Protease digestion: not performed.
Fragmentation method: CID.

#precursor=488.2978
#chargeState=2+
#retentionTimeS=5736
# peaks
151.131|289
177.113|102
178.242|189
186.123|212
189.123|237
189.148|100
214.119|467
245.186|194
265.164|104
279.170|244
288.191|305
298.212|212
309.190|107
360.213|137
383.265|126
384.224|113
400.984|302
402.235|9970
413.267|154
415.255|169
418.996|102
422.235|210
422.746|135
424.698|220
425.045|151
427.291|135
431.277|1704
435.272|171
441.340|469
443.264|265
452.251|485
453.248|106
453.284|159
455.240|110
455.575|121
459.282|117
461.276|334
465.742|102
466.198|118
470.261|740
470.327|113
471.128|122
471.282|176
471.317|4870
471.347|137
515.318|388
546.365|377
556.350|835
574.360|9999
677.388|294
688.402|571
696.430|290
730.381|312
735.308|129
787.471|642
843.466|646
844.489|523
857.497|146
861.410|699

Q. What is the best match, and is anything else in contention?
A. FLSLINVGL 0.95

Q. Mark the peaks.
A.
  574.360 b5
  402.235 y4
  556.350 b5-H2O
  787.471 b7
  688.402 b6
  844.489 b8
  214.119 internal NV
  515.318 y5
  546.365 a5
  461.276 b4
  288.191 y3
  443.264 b4-H2O
  189.123 y2
  186.123 internal NV-CO
  427.291 internal LSLI
  384.224 y4-H2O